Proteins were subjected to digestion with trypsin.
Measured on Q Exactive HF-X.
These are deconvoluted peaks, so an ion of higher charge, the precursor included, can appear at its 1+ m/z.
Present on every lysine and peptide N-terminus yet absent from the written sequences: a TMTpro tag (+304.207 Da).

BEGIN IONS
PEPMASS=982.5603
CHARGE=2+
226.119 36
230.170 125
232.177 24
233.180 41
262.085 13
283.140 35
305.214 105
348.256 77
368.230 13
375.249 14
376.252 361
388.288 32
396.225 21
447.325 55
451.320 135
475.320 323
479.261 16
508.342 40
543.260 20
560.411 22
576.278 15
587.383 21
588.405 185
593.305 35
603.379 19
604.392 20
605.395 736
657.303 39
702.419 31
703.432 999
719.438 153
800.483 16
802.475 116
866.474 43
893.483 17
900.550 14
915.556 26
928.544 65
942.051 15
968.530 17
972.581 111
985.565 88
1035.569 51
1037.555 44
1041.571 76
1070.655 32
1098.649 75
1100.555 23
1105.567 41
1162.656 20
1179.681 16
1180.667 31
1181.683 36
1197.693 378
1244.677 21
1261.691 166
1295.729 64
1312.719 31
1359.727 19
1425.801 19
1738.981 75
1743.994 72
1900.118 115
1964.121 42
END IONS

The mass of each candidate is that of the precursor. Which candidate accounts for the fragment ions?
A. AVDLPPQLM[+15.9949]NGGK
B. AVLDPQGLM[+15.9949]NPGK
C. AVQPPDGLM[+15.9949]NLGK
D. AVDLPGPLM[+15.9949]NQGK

B fits best. A count of matched b and y ions gives 7 for A, 15 for B, 5 for C and 7 for D.

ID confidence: very strong
Peak assignments:
- internal PQ, 226.119
- internal M[+15.9949]N, 262.085
- internal PQG, 283.140
- tag ion, 305.214
- a1, 348.256
- b1, 376.252
- internal PQGL, 396.225
- a2, 447.325
- y1, 451.320
- b2, 475.320
- y2, 508.342
- internal PQGLM[+15.9949], 543.260
- a3, 560.411
- y3-H2O, 587.383
- b3, 588.405
- y3, 605.395
- internal PQGLM[+15.9949]N, 657.303
- b4, 703.432
- y4, 719.438
- b5, 800.483
- y5-CH4SO, 802.475
- y5, 866.474
- a6, 900.550
- y6-CH4SO, 915.556
- b6, 928.544
- b7-NH3, 968.530
- y7-CH4SO, 972.581
- b7, 985.565
- a8, 1070.655
- b8, 1098.649
- b9-CH4SO, 1181.683
- y9-CH4SO, 1197.693
- y9, 1261.691
- b10-CH4SO, 1295.729
- y10-CH4SO, 1312.719
- b10, 1359.727
- y11-CH4SO, 1425.801
- precursor, 1964.121